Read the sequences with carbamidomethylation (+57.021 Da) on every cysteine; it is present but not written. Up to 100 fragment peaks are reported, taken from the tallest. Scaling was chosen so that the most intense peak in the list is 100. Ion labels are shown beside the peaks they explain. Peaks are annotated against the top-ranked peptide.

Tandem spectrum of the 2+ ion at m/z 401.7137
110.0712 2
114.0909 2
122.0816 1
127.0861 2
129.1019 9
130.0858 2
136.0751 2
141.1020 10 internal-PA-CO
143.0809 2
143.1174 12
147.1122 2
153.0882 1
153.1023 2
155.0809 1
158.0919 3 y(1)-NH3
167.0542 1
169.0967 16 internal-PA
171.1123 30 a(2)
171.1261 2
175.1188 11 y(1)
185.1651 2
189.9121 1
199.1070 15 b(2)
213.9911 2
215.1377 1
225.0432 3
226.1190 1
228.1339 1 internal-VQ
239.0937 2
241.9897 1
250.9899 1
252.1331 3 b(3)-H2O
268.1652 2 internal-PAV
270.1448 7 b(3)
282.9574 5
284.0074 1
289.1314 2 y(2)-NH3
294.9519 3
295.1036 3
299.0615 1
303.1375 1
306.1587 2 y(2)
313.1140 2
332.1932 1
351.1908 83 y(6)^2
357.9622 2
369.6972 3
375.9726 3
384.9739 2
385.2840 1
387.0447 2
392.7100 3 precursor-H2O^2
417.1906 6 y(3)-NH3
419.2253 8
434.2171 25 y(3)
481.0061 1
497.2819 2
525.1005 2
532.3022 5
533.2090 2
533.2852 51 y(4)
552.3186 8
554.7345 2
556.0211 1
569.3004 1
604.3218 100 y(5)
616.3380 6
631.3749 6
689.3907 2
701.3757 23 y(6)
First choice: TPAVQMR
Match confidence: 99%
Elemental formula: C33H59N11O10S
Precursor error: -4.8 ppm
Explained intensity: 74%
Order taken from the database: none

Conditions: Organism of origin: Homo sapiens. The data were collected using HCD fragmentation.